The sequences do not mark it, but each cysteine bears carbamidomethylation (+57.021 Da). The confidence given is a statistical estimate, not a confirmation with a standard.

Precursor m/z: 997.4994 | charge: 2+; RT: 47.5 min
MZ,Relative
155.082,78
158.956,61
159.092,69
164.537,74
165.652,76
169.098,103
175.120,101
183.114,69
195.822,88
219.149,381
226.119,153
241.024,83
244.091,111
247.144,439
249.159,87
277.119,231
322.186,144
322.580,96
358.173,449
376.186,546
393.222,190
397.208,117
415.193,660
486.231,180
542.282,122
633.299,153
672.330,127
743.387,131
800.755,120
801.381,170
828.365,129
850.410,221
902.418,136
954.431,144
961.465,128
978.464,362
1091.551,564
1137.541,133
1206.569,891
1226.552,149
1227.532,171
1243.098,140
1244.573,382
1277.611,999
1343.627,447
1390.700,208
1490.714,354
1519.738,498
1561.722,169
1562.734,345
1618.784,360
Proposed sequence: [Acetyl]-VFEVSLADLQNDEVAFR (very strong, 99%)
Modified residues: acetylation on the N-terminus
Calculated monoisotopic mass: 1992.9793 Da
Error: +2.5 ppm
Share of listed intensity explained: 34%
Cleavages seen: 9 of 16
Neutral mass: 1992.984 Da
Order not shown by the fragments: V1-S5, N11-V14
Peak annotations: 175.120: y1, 322.186: y2, 376.186: int(FEV), 393.222: y3, 850.410: y7, 978.464: y8, 1091.551: y9, 1206.569: y10, 1277.611: y11, 1390.700: y12

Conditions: Species sampled: Homo sapiens. Recorded for this sample: run type: fraction series; strain: Hep3B; material: cells; health: hepatocellular carcinoma; method: Q Exactive, data-dependent LC-MS/MS; fraction: fraction 8. Ions fragmented via HCD.